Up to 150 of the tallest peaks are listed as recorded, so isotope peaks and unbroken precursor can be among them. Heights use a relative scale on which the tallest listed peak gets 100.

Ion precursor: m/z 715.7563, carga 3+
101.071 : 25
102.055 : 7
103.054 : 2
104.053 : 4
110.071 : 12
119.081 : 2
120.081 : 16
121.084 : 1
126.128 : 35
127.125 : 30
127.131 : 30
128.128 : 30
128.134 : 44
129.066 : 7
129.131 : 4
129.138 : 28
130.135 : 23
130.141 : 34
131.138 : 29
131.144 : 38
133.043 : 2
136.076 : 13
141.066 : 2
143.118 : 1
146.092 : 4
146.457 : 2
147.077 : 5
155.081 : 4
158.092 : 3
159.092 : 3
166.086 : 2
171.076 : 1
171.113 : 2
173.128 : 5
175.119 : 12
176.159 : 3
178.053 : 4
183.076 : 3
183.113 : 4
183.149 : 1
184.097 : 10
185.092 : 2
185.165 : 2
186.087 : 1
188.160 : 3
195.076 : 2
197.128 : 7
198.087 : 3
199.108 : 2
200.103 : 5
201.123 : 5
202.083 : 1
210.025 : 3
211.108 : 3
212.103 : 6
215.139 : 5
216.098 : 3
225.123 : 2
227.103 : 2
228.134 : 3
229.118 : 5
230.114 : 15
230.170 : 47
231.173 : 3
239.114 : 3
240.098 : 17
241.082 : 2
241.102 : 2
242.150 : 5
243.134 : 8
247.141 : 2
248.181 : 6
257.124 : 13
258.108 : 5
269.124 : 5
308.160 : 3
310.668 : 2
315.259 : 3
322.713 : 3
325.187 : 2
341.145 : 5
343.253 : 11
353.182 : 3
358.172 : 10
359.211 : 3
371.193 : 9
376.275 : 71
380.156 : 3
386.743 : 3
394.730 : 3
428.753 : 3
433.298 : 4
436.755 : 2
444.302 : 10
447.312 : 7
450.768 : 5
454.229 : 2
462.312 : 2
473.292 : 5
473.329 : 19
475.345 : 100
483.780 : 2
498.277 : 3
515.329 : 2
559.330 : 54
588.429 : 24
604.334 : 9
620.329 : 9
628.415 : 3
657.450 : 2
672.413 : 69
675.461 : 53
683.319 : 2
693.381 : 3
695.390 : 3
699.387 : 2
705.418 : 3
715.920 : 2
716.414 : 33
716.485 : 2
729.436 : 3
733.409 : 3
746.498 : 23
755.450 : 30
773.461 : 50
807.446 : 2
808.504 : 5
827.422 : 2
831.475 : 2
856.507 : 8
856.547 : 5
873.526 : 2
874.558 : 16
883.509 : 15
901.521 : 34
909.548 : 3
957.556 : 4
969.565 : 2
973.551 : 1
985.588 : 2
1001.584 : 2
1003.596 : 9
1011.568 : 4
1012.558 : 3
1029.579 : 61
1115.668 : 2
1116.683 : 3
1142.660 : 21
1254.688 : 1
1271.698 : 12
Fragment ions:
376.275 → y(1)
475.345 → y(2)
588.429 → y(3)
675.461 → y(4)
746.498 → y(5)
874.558 → y(6)
1003.596 → y(7)
1116.683 → y(8)
343.253 → b(1)
444.302 → b(2)
559.330 → b(3)
672.413 → b(4)
773.461 → b(5)
901.521 → b(6)
1029.579 → b(7)
1142.660 → b(8)
1271.698 → b(9)
657.450 → y(4)-H2O
856.547 → y(6)-H2O
985.588 → y(7)-H2O
755.450 → b(5)-H2O
883.509 → b(6)-H2O
1011.568 → b(7)-H2O
1012.558 → b(7)-NH3
1254.688 → b(9)-NH3
315.259 → a(1)
873.526 → a(6)
1001.584 → a(7)
173.128 → int. SI-CO
183.113 → int. SI-H2O
197.128 → int. LT-H2O
200.103 → int. QA
201.123 → int. SI
212.103 → int. TQ-H2O
215.139 → int. LT
225.123 → int. LE-H2O
229.118 → int. N(deam)L
230.114 → int. TQ
240.098 → int. EQ-H2O
242.150 → int. QL
243.134 → int. LE
257.124 → int. QQ
258.108 → int. EQ
353.182 → int. QLE-H2O
358.172 → int. TQQ
371.193 → int. QLE
101.071 → imm Q
102.055 → imm E
230.170 → cleaved tag
126.128 → tag reporter
127.125 → tag reporter
127.131 → tag reporter
128.128 → tag reporter
128.134 → tag reporter
129.131 → tag reporter
129.138 → tag reporter
130.135 → tag reporter
130.141 → tag reporter
131.138 → tag reporter
131.144 → tag reporter
231.173 → cleaved tag 13C
241.102 → int. EQ-H2O 13C
Interpretation: (tmt)-ITN(deam)LTQQLEQASIVK(tmt) [very strong, 99%]
Mods: a TMT 6/10/11-plex tag on the N-terminus, deamidation on N3 and a TMT 6/10/11-plex tag on K15
Elemental formula: C89[13C]8H167N21[15N]2O30
Calculated mass: 2144.2458 Da
Precursor error: +0.6 ppm
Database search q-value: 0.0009

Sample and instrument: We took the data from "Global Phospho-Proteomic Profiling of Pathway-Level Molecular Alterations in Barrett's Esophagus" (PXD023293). The sample was obtained from Homo sapiens. Experimental condition: material: esophageal biopsy; multiplexed: Barrett's esophagus, paired adjacent normal and non-Barrett's control biopsies. The peptides come from proteins digested with trypsin. The peptides were measured on Q Exactive HF-X. Peaks come from MaxQuant's processed lists, in which most multiply charged fragments are given as 1+.